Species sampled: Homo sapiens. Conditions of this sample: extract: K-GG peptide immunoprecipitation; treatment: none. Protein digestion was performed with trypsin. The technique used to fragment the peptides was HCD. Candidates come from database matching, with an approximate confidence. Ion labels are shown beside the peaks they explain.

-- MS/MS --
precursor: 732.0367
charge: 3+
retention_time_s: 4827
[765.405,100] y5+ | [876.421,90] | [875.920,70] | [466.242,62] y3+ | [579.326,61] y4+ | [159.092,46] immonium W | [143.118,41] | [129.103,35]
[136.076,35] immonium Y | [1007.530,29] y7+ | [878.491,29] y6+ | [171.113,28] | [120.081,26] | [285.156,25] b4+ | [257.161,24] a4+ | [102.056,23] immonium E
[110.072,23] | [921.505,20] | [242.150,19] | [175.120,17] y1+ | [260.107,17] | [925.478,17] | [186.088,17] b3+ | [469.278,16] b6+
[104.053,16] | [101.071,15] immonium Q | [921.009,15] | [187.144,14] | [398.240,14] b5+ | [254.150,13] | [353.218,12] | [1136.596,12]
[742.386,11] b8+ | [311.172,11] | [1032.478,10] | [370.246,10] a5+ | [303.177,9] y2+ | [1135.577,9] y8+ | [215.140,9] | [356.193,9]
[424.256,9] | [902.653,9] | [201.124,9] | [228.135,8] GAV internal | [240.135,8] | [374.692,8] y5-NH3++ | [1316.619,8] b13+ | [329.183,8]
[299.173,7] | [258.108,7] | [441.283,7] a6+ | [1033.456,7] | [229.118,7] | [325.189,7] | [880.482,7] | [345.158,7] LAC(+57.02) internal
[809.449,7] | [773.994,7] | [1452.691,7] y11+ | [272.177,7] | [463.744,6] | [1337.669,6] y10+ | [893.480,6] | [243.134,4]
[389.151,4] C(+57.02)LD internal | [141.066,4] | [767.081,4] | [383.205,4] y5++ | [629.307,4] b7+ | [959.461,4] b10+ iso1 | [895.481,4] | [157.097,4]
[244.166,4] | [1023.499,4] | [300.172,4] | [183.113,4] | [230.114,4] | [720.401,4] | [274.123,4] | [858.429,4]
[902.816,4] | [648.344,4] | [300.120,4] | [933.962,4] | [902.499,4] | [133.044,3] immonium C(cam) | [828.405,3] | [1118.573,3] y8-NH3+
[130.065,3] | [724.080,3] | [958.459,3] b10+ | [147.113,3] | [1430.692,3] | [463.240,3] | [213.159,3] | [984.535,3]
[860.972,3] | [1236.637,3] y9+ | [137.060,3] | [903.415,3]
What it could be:
- GGAVLAC(+57.02)LDTTQELWIYQR, probability 0.99
Modifications: carbamidomethylation on C7; Calculated mass: 2193.0888 Da; Error: -0.3 ppm; Cleavages seen: 16 of 18; Species: Homo sapiens; Observed mass: 2193.088 Da